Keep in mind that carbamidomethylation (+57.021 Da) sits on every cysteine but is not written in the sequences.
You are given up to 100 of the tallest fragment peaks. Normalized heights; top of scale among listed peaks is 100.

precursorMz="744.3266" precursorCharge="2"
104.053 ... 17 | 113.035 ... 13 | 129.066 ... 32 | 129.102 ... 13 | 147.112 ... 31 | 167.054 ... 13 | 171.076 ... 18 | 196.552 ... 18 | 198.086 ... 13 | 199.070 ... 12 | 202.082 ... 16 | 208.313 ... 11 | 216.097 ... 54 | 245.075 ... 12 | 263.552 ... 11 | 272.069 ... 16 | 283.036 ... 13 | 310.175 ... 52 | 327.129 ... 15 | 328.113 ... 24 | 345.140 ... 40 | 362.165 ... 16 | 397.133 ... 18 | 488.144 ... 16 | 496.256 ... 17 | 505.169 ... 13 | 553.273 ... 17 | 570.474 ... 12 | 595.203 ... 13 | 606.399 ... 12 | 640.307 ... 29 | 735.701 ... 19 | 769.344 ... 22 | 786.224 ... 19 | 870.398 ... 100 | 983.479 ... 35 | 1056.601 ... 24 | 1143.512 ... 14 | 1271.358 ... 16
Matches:
- TNECITESGWYK - confident, 99%
PTMs: only the fixed ones | Molecular formula: C64H94N16O23S | Theoretical neutral mass: 1486.6398 Da | Bonds covered: 10 of 11 | Precursor neutral mass: 1486.639 Da | Order taken from the database: T1-N2
Assigned peaks: 129.10 = y1-H2O | 147.11 = y1 | 198.09 = b2-H2O | 199.07 = b2-NH3 | 216.10 = b2 | 310.18 = y2 | 327.13 = b3-H2O | 328.11 = b3-NH3 | 345.14 = b3 | 488.14 = b4-NH3 | 496.26 = y3 | 505.17 = b4 | 553.27 = y4 | 640.31 = y5 | 769.34 = y6 | 870.40 = y7 | 983.48 = y8 | 1143.51 = y9

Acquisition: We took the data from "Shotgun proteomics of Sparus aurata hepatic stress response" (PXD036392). The origin of the sample is Sparus aurata. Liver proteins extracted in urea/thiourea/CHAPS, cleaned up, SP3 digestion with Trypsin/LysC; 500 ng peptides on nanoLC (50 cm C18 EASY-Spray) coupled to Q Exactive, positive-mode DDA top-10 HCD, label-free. Conditions of this sample: material: liver; trial: net handling; time: 45 days. Digestion: trypsin. Data were collected on Q Exactive.